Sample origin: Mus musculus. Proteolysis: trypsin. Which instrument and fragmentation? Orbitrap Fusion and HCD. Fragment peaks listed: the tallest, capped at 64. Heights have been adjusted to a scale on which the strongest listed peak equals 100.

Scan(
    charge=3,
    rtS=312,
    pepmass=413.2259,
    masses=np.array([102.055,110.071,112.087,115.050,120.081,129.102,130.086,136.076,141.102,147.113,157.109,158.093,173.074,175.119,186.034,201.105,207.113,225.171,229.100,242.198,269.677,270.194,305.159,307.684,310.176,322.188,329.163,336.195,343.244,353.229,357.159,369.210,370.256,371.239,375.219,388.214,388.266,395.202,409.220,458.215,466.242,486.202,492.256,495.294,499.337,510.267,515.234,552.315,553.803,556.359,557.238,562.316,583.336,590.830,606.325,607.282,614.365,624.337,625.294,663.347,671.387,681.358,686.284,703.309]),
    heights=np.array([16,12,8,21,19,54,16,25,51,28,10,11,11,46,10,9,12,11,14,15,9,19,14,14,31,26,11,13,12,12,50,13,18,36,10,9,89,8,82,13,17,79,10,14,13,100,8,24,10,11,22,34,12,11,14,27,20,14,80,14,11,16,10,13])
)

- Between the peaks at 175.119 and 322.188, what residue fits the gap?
  With a residue mass of 147.068, phenylalanine (F) matches the gap of 147.069.

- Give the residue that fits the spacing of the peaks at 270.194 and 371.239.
  They sit 101.045 apart, and that matches threonine (T) (residue mass 101.048).

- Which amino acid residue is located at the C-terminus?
  Arginine, R.

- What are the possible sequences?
  RITK[+114.0429]DTSFR, 0.99

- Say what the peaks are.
  y4 = 510.27; y3 = 409.22; y5 = 625.29; y1 = 175.12; b3 = 371.24; y5-H2O = 607.28; y2 = 322.19; b2 = 270.19; Imm-F = 120.08; a2 = 242.20; y2-NH3 = 305.16; b3-H2O = 353.23; a3 = 343.24; y1-NH3 = 158.09; y4-H2O = 492.26; y1-H2O = 157.11; Imm-R-NH3 = 112.09

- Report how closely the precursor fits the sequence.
  Computed m/z 413.2264, giving -1.3 ppm error.

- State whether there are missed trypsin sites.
  1 found, after R1.

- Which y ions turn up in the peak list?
  y1, y2, y3, y4 and y5.